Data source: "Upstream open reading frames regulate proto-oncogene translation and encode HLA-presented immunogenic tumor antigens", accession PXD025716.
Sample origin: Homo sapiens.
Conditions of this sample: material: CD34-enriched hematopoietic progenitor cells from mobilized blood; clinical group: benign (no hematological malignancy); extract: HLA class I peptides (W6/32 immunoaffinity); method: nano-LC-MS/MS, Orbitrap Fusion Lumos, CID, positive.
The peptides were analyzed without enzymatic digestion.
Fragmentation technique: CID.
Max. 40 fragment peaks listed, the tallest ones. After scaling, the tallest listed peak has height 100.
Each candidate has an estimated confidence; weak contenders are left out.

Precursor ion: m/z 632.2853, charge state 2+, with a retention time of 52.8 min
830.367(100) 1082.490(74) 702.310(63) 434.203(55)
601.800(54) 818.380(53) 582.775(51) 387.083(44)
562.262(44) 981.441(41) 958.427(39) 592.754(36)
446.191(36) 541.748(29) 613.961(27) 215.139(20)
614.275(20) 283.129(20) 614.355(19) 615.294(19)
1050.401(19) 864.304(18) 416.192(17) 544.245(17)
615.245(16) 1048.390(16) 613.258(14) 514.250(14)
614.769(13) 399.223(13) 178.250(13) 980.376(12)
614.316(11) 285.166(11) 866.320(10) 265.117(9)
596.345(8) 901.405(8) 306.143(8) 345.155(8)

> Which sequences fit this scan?
1. SAFGAQAGQYTY: very strong, 99%

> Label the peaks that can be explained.
265.12 -> y2-H2O+ | 283.13 -> y2+ | 306.14 -> b3+ | 345.16 -> b4-H2O+ | 416.19 -> b5-H2O+ | 434.20 -> b5+ | 446.19 -> y3+ | 562.26 -> b6+ | 613.26 -> y5-H2O+ | 615.29 -> b7-H2O+ | 702.31 -> y6+ | 818.38 -> b9+ | 830.37 -> y7+ | 901.41 -> y8+ | 958.43 -> y9+ | 981.44 -> b10+ | 1082.49 -> b11+

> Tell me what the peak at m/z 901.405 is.
You are looking at y8+ at m/z 901.405, which corresponds to the last 8 residues (AQAGQYTY), charge 1+.